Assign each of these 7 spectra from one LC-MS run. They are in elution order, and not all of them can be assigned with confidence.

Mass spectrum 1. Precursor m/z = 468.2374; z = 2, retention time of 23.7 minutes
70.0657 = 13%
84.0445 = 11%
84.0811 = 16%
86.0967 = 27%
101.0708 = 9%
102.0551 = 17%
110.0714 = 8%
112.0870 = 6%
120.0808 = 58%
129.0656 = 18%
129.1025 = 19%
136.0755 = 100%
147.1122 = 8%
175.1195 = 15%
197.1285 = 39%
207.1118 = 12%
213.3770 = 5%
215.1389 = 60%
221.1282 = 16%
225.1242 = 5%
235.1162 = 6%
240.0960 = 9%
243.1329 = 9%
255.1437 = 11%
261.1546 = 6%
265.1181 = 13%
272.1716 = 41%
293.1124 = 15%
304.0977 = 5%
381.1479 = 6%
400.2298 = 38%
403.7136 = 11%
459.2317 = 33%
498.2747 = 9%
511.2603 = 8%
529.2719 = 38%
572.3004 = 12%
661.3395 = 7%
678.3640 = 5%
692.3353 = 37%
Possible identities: {"EIYEQPR isolated at M+1": 0.99}
Molecular formula: C41H63N11O14
Share of listed intensity explained: 61%
Order taken from the database: E1-I2
Assignments:
70.0657 = 13% (imm(P))
84.0445 = 11% (imm(E-H2O))
84.0811 = 16% (?)
86.0967 = 27% (imm(L/I))
101.0708 = 9% (imm(Q))
102.0551 = 17% (a1)
110.0714 = 8% (?)
112.0870 = 6% (imm(R-NH3))
120.0808 = 58% (?)
129.0656 = 18% (?)
129.1025 = 19% (?)
136.0755 = 100% (imm(Y))
147.1122 = 8% (?)
175.1195 = 15% (y1)
197.1285 = 39% (?)
207.1118 = 12% (?)
213.3770 = 5% (?)
215.1389 = 60% (a2)
221.1282 = 16% (?)
225.1242 = 5% (b2-H2O)
235.1162 = 6% (?)
240.0960 = 9% (?)
243.1329 = 9% (b2)
255.1437 = 11% (y2-NH3)
261.1546 = 6% (?)
265.1181 = 13% (internal-YE-CO)
272.1716 = 41% (y2)
293.1124 = 15% (internal-YE)
304.0977 = 5% (?)
381.1479 = 6% (?)
400.2298 = 38% (y3)
403.7136 = 11% (?)
459.2317 = 33% (?)
498.2747 = 9% (?)
511.2603 = 8% (y4-H2O)
529.2719 = 38% (y4)
572.3004 = 12% (?)
661.3395 = 7% (?)
678.3640 = 5% (?)
692.3353 = 37% (y5)

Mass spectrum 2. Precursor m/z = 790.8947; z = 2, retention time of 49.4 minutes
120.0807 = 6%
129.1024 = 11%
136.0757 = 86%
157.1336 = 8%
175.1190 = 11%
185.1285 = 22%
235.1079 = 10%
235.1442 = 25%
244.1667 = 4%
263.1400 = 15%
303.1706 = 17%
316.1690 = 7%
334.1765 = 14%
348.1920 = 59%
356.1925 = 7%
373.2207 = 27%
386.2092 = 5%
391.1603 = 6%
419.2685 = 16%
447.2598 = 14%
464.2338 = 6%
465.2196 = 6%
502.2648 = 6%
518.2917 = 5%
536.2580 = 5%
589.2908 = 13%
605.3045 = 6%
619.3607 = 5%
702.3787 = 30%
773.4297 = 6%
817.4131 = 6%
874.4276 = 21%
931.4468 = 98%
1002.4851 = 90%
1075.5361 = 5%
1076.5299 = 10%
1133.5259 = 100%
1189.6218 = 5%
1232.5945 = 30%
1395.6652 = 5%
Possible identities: {"LAYVMAGGDLSEPTR isolated at M+1": 0.99}
Molecular formula: C68H110N18O23S
Share of listed intensity explained: 87%
Order taken from the database: L1-A2, P13-T14
Assignments:
120.0807 = 6% (?)
129.1024 = 11% (?)
136.0757 = 86% (imm(Y))
157.1336 = 8% (a2)
175.1190 = 11% (y1)
185.1285 = 22% (b2)
235.1079 = 10% (internal-AY)
235.1442 = 25% (internal-YV-CO)
244.1667 = 4% (?)
263.1400 = 15% (internal-YV)
303.1706 = 17% (?)
316.1690 = 7% (?)
334.1765 = 14% (internal-AYV)
348.1920 = 59% (b3)
356.1925 = 7% (y3-NH3)
373.2207 = 27% (y3)
386.2092 = 5% (?)
391.1603 = 6% (?)
419.2685 = 16% (a4)
447.2598 = 14% (b4)
464.2338 = 6% (?)
465.2196 = 6% (internal-AYVM)
502.2648 = 6% (y4)
518.2917 = 5% (?)
536.2580 = 5% (?)
589.2908 = 13% (y5)
605.3045 = 6% (?)
619.3607 = 5% (?)
702.3787 = 30% (y6)
773.4297 = 6% (?)
817.4131 = 6% (y7)
874.4276 = 21% (y8)
931.4468 = 98% (y9)
1002.4851 = 90% (y10)
1075.5361 = 5% (?)
1076.5299 = 10% (?)
1133.5259 = 100% (y11)
1189.6218 = 5% (?)
1232.5945 = 30% (y12)
1395.6652 = 5% (y13)

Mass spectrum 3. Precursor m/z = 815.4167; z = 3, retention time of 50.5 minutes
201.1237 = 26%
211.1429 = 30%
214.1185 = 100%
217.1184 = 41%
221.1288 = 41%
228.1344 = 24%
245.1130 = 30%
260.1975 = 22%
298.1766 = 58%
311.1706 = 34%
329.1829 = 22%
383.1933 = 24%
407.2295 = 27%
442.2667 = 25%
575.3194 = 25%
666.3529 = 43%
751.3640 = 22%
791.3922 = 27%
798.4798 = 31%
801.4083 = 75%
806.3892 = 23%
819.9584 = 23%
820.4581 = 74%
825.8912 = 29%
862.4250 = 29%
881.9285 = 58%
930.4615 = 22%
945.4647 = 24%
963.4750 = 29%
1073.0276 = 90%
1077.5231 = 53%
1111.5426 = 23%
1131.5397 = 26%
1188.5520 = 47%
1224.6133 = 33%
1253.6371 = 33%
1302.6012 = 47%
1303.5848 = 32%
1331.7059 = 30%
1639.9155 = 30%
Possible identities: {"GLSALLKDPENDINTATDKNADK isolated at M+1": 0.90}
Molecular formula: C102H171N29O40
Share of listed intensity explained: 24%
Order taken from the database: G1-A4, L6-D8, P9-D12, T17-D18, K19-K23
Assignments:
201.1237 = 26% (?)
211.1429 = 30% (?)
214.1185 = 100% (?)
217.1184 = 41% (?)
221.1288 = 41% (?)
228.1344 = 24% (?)
245.1130 = 30% (y2-NH3)
260.1975 = 22% (?)
298.1766 = 58% (?)
311.1706 = 34% (b4-H2O)
329.1829 = 22% (b4)
383.1933 = 24% (?)
407.2295 = 27% (?)
442.2667 = 25% (b5)
575.3194 = 25% (y5)
666.3529 = 43% (?)
751.3640 = 22% (?)
791.3922 = 27% (y7)
798.4798 = 31% (b8)
801.4083 = 75% (?)
806.3892 = 23% (?)
819.9584 = 23% (?)
820.4581 = 74% (?)
825.8912 = 29% (?)
862.4250 = 29% (y8)
881.9285 = 58% (?)
930.4615 = 22% (?)
945.4647 = 24% (y9-H2O)
963.4750 = 29% (y9)
1073.0276 = 90% (?)
1077.5231 = 53% (y10)
1111.5426 = 23% (?)
1131.5397 = 26% (?)
1188.5520 = 47% (?)
1224.6133 = 33% (?)
1253.6371 = 33% (b12)
1302.6012 = 47% (?)
1303.5848 = 32% (?)
1331.7059 = 30% (?)
1639.9155 = 30% (?)

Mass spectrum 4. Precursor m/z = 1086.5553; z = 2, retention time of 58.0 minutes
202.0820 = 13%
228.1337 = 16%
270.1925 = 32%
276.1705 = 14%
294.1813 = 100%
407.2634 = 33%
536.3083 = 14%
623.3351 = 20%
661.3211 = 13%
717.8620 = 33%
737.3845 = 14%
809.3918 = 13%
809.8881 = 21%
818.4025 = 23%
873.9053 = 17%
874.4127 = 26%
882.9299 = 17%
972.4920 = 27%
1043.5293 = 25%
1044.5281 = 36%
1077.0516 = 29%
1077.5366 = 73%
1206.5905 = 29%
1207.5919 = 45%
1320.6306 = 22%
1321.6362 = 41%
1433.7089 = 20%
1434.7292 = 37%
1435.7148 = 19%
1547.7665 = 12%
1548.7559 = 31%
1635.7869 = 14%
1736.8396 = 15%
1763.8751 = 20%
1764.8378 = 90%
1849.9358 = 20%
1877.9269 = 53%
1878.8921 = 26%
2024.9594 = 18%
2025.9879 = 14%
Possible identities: {"RLPFNSQEAYN[Deamidated]LNSEIFK isolated at M+1": 0.40, "RLPFNSQEAYNLNSEIFK isolated at M+2": 0.35, "RLPFNSQEAYNLN[Deamidated]SEIFK isolated at M+1": 0.10}
Assignments, assuming the first:
202.0820 = 13% (internal-NS)
228.1337 = 16% (internal-LN)
270.1925 = 32% (b2)
276.1705 = 14% (y2-H2O)
294.1813 = 100% (y2)
407.2634 = 33% (y3)
536.3083 = 14% (y4)
623.3351 = 20% (y5)
661.3211 = 13% (b11 2+)
717.8620 = 33% (b12 2+)
737.3845 = 14% (y6)
809.3918 = 13% (b14-H2O 2+)
809.8881 = 21% (b14-NH3 2+)
818.4025 = 23% (b14 2+)
873.9053 = 17% (b15-H2O 2+)
874.4127 = 26% (b15-NH3 2+)
882.9299 = 17% (b15 2+)
972.4920 = 27% (b8)
1043.5293 = 25% (b9)
1044.5281 = 36% (b9 13C)
1077.0516 = 29% (precursor-H2O 2+)
1077.5366 = 73% (precursor-NH3 2+)
1206.5905 = 29% (b10)
1207.5919 = 45% (b10 13C)
1320.6306 = 22% (?)
1321.6362 = 41% (b11)
1433.7089 = 20% (?)
1434.7292 = 37% (b12)
1435.7148 = 19% (?)
1547.7665 = 12% (?)
1548.7559 = 31% (b13)
1635.7869 = 14% (b14)
1736.8396 = 15% (a15)
1763.8751 = 20% (?)
1764.8378 = 90% (b15)
1849.9358 = 20% (?)
1877.9269 = 53% (b16)
1878.8921 = 26% (?)
2024.9594 = 18% (b17)
2025.9879 = 14% (?)

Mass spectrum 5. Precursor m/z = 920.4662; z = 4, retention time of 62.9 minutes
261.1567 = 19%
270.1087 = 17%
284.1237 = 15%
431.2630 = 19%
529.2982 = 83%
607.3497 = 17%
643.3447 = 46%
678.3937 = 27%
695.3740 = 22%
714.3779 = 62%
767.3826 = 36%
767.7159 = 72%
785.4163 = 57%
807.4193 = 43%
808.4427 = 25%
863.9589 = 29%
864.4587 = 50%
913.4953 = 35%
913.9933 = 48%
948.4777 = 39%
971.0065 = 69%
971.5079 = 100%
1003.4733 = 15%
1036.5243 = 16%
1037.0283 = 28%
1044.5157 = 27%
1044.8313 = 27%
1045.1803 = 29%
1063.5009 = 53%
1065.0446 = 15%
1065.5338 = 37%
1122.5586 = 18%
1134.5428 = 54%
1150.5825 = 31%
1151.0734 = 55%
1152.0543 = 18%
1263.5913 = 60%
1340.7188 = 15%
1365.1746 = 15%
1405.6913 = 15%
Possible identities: {"VVTLGHAPIESHVTGDIVDMGN[Deamidated]GLEADYAANPDAVK isolated at M+2": 0.60, "VVTLGHAPIESHVTGDIVDMGNGLEADYAANPDAVK isolated at M+3": 0.25}
Assignments, assuming the first:
261.1567 = 19% (?)
270.1087 = 17% (?)
284.1237 = 15% (internal-PDA)
431.2630 = 19% (?)
529.2982 = 83% (y5)
607.3497 = 17% (b6)
643.3447 = 46% (y6)
678.3937 = 27% (b7)
695.3740 = 22% (?)
714.3779 = 62% (y7)
767.3826 = 36% (?)
767.7159 = 72% (b23 3+)
785.4163 = 57% (y8)
807.4193 = 43% (b16 2+)
808.4427 = 25% (?)
863.9589 = 29% (b17 2+)
864.4587 = 50% (b17 2+ 13C)
913.4953 = 35% (b18 2+)
913.9933 = 48% (b18 2+ 13C)
948.4777 = 39% (y9)
971.0065 = 69% (b19 2+)
971.5079 = 100% (b19 2+ 13C)
1003.4733 = 15% (?)
1036.5243 = 16% (b20 2+)
1037.0283 = 28% (b20 2+ 13C)
1044.5157 = 27% (?)
1044.8313 = 27% (?)
1045.1803 = 29% (?)
1063.5009 = 53% (y10)
1065.0446 = 15% (b21 2+)
1065.5338 = 37% (?)
1122.5586 = 18% (b22 2+)
1134.5428 = 54% (y11)
1150.5825 = 31% (?)
1151.0734 = 55% (b23 2+)
1152.0543 = 18% (?)
1263.5913 = 60% (y12)
1340.7188 = 15% (b13)
1365.1746 = 15% (b27 2+)
1405.6913 = 15% (?)

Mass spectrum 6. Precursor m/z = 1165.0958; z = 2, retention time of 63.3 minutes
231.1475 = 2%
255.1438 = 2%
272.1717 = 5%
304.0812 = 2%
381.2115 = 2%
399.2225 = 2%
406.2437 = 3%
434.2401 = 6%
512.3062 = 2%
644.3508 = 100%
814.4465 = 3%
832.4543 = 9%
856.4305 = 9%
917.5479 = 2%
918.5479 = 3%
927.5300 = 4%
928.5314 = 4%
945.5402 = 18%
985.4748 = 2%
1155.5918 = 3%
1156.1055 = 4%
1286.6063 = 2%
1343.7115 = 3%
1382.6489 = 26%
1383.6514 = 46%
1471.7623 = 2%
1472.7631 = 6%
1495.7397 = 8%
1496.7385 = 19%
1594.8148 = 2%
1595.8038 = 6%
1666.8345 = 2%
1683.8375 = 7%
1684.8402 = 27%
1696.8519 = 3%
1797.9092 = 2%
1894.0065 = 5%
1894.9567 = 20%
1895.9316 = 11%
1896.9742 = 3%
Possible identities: {"KTGFPTTVLPN[Deamidated]WEPDPGAFPR isolated at M+1": 0.65, "KTGFPTTVLPNWEPDPGAFPR isolated at M+2": 0.20}
Assignments, assuming the first:
231.1475 = 2% (?)
255.1438 = 2% (y2-NH3)
272.1717 = 5% (y2)
304.0812 = 2% (?)
381.2115 = 2% (?)
399.2225 = 2% (?)
406.2437 = 3% (?)
434.2401 = 6% (b4)
512.3062 = 2% (?)
644.3508 = 100% (y6)
814.4465 = 3% (b8-H2O)
832.4543 = 9% (b8)
856.4305 = 9% (y8)
917.5479 = 2% (?)
918.5479 = 3% (?)
927.5300 = 4% (b9-H2O)
928.5314 = 4% (b9-NH3)
945.5402 = 18% (b9)
985.4748 = 2% (y9)
1155.5918 = 3% (precursor-H2O 2+)
1156.1055 = 4% (precursor-NH3 2+)
1286.6063 = 2% (y11)
1343.7115 = 3% (b12)
1382.6489 = 26% (?)
1383.6514 = 46% (y12)
1471.7623 = 2% (?)
1472.7631 = 6% (b13)
1495.7397 = 8% (?)
1496.7385 = 19% (y13)
1594.8148 = 2% (?)
1595.8038 = 6% (y14)
1666.8345 = 2% (b15-H2O)
1683.8375 = 7% (?)
1684.8402 = 27% (b15)
1696.8519 = 3% (y15)
1797.9092 = 2% (y16)
1894.0065 = 5% (?)
1894.9567 = 20% (y17)
1895.9316 = 11% (?)
1896.9742 = 3% (?)

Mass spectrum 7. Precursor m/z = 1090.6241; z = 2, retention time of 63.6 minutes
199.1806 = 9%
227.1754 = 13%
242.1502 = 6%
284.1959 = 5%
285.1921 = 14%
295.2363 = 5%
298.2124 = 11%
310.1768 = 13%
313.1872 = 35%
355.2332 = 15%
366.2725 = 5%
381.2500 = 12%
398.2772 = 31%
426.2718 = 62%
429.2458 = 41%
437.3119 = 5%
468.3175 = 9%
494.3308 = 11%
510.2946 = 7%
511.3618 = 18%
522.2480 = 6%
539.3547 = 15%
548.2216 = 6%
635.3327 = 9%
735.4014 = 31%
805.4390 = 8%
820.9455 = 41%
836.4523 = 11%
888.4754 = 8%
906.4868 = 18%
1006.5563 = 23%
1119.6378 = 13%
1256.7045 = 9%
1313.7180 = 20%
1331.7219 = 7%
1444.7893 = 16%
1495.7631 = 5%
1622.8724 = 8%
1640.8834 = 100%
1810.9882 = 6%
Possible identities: {"ILAAGIPVMGHLGLTPQSIYK isolated at M+1": 0.99}
Molecular formula: C101H167N25O26S
Share of listed intensity explained: 73%
Order taken from the database: P7-M9, G13-L14, P16-Q17, S18-I19, Y20-K21
Assignments:
199.1806 = 9% (a2)
227.1754 = 13% (b2)
242.1502 = 6% (internal-AGI)
284.1959 = 5% (internal-LGL)
285.1921 = 14% (?)
295.2363 = 5% (?)
298.2124 = 11% (b3)
310.1768 = 13% (y2)
313.1872 = 35% (internal-LAAG)
355.2332 = 15% (?)
366.2725 = 5% (?)
381.2500 = 12% (?)
398.2772 = 31% (a5)
426.2718 = 62% (b5)
429.2458 = 41% (?)
437.3119 = 5% (?)
468.3175 = 9% (?)
494.3308 = 11% (?)
510.2946 = 7% (y4)
511.3618 = 18% (a6)
522.2480 = 6% (internal-PVMGH)
539.3547 = 15% (b6)
548.2216 = 6% (?)
635.3327 = 9% (internal-PVMGHL)
735.4014 = 31% (y6)
805.4390 = 8% (?)
820.9455 = 41% (y15 2+)
836.4523 = 11% (y7)
888.4754 = 8% (?)
906.4868 = 18% (?)
1006.5563 = 23% (y9)
1119.6378 = 13% (y10)
1256.7045 = 9% (y11)
1313.7180 = 20% (y12)
1331.7219 = 7% (?)
1444.7893 = 16% (?)
1495.7631 = 5% (?)
1622.8724 = 8% (y15-H2O)
1640.8834 = 100% (y15)
1810.9882 = 6% (y17)

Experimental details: The sample derives from Maribacter sp. MAR_2009_72. Experimental condition: strain: MAR_2009_72 (DSM 29384); material: cells; medium: HaHa_100V with 0.3 g/L casamino acids; treatment: galactose; dose: 2 g/L; time: harvest at OD600 0.25. For digestion, trypsin was used. Fragmentation was carried out by HCD, with Q Exactive HF as the instrument.